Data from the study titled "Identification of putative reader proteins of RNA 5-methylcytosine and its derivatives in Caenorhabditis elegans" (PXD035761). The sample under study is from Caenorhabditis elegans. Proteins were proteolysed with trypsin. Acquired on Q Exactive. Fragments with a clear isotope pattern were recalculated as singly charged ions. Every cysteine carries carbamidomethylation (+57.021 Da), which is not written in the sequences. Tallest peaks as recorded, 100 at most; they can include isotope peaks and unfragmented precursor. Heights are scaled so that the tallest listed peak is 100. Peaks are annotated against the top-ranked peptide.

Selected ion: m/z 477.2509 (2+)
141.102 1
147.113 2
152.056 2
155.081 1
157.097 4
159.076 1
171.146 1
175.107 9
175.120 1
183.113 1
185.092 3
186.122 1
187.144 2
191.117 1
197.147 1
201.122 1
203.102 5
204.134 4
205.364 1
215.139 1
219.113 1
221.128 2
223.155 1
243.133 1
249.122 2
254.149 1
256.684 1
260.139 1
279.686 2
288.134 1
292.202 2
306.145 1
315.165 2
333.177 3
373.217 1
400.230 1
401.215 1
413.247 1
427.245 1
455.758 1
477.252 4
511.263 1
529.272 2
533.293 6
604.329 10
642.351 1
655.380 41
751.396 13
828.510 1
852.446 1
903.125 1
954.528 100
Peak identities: 751.396 (y7) | 604.329 (y6) | 175.107 (a2) | 533.293 (y5) | 203.102 (b2) | 204.134 (y2) | 477.252 (precursor++) | 333.177 (y3) | 185.092 (b2-H2O) | 147.113 (y1) | 315.165 (y3-H2O) | 288.134 (int FAS-H2O) | 186.122 (y2-H2O) | 852.446 (y8) | 306.145 (int FAS)
Interpretation: TTFASLEGK
Est. probability: 99%
Modifications: none
Elemental formula: C42H68N10O15
Error: +0.7 ppm
Matched intensity: 27%
Bonds covered: 7 of 8
Protein's organism: Caenorhabditis elegans
Measured neutral mass: 952.487 Da
Residues the ladder does not order: S5-L6